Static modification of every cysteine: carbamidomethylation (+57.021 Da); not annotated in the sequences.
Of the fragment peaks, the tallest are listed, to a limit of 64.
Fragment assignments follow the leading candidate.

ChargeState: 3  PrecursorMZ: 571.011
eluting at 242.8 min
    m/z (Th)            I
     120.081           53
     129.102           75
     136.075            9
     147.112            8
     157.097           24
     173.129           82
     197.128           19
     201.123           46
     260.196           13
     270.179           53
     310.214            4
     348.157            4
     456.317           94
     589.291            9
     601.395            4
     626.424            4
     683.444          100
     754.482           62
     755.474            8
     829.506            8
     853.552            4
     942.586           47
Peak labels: 683.444: y7 | 456.317: y4 | 129.102: a2 | 754.482: y8 | 270.179: b3 | 120.081: Imm-F | 157.097: b2 | 197.128: internal PV | 260.196: y2 | 147.112: y1 | 626.424: y6 | 853.552: y9 | 310.214: internal IPV | 348.157: internal AFE
Leading candidate: GVIVAFEAAVAGGIPVIK (99%)
Calculated monoisotopic mass: 1710.0080 Da
Explained intensity: 71%
Bonds covered: 9 of 17
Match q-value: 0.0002
Taxon: Pseudomonas putida
Neutral mass: 1710.011 Da

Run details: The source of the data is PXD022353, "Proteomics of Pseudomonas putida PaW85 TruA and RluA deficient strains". The sample was prepared from Pseudomonas putida KT2440. Experimental condition: strain: PaW85 (KT2440 isogenic); material: whole cells; genotype: rluA deletion; medium: M9 glucose + casamino acids; time: mid-log phase. The digestion used trypsin. Run on LTQ Orbitrap XL.